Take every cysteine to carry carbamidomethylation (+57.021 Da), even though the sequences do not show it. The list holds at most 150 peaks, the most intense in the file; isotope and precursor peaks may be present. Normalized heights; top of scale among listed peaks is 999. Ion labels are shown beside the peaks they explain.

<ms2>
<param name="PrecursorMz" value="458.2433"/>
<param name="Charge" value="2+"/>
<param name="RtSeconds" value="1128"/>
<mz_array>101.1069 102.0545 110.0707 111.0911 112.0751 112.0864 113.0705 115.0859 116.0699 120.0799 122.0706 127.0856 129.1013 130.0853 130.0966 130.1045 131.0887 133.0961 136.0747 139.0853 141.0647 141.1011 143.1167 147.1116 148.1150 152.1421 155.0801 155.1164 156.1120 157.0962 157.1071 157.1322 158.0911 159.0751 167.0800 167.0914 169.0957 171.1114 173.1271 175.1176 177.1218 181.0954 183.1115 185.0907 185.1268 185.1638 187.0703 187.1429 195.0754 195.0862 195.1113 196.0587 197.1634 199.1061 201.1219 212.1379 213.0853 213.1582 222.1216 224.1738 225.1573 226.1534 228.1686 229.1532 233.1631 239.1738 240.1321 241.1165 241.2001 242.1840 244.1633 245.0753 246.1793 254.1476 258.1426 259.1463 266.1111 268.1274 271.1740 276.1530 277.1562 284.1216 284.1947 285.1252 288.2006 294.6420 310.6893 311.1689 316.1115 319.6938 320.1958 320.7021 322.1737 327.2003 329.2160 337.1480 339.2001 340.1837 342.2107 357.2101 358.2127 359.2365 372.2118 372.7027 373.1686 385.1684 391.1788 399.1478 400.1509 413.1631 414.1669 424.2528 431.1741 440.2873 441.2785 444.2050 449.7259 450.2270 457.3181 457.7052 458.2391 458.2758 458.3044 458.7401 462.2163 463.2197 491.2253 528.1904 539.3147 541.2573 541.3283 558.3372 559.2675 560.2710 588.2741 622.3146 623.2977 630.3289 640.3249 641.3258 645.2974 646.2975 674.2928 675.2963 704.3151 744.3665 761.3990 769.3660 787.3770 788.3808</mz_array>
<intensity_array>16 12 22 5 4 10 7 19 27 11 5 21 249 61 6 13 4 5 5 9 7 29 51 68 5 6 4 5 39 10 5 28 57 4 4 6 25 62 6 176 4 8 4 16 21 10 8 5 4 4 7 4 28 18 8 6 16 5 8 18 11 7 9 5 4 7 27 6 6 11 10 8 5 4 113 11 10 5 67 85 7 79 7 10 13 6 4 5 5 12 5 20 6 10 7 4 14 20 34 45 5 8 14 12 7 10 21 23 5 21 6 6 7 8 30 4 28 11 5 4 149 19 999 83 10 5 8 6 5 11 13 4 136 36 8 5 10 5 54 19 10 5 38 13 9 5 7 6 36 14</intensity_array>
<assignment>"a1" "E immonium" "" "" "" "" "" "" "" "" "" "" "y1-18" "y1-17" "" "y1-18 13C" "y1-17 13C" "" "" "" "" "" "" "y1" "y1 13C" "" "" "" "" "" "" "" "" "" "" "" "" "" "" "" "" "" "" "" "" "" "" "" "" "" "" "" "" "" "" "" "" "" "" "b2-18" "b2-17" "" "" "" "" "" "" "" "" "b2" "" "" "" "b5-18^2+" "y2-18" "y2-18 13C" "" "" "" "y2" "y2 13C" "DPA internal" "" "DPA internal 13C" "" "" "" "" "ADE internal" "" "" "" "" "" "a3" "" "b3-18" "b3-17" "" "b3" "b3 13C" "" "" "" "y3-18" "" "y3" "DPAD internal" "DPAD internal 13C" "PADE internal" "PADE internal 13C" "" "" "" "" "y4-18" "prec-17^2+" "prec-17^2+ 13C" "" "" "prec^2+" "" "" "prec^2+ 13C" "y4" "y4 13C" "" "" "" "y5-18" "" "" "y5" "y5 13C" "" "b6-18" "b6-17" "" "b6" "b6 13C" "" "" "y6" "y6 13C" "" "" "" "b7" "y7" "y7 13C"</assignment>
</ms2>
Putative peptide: KLDPADEK
Est. probability: 0.99
Molecular formula: C39H66N10O15
Monoisotopic mass: 914.4709 Da
Precursor error: +1.2 ppm
Cleavages seen: 7 of 7
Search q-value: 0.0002
Neutral mass: 914.472 Da

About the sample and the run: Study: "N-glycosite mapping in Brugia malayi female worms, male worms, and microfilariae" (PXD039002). The material is from Brugia malayi. Sample details: material: microfilariae; time: microfilariae; treatment: PNGase F deglycosylation in 18O water; extract: total tryptic peptides (no enrichment). Enzymatic digestion was performed using trypsin. Instrument: Q Exactive; fragmentation: HCD.